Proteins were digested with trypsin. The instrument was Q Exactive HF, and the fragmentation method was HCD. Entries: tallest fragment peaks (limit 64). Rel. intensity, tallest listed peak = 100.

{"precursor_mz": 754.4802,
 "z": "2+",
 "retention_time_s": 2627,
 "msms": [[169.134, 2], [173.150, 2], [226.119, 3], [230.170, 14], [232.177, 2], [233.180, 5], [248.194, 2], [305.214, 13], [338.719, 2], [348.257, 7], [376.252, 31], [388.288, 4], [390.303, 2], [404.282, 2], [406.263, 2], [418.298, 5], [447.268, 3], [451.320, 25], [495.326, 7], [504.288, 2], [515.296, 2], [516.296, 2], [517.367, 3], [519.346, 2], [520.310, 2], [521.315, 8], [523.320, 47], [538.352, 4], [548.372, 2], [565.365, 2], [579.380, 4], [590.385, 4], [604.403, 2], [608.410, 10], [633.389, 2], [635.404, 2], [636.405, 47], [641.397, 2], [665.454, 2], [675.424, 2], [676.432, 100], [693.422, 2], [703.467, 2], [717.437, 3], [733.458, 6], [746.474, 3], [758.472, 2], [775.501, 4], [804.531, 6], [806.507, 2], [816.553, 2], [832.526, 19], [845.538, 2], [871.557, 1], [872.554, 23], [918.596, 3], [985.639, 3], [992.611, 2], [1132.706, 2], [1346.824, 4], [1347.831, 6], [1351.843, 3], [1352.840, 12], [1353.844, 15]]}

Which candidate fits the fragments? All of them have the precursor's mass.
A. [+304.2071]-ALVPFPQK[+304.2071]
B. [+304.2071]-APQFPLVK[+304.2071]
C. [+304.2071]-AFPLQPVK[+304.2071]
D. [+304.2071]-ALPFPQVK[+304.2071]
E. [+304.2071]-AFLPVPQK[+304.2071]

Chosen: E ([+304.2071]-AFLPVPQK[+304.2071]). Ion matches (b and y): 6 for A, 3 for B, 7 for C, 5 for D and 12 for E.

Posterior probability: 99%
Fragment annotation: int PQ (226.119), tag ion (305.214), a1 (348.257), b1 (376.252), y1 (451.320), a2 (495.326), b2 (523.320), y2 (579.380), a3 (608.410), b3 (636.405), y3 (676.432), b4 (733.458), y4-NH3 (758.472), y4 (775.501), a5 (804.531), b5 (832.526), y5 (872.554), y6 (985.639), y7 (1132.706)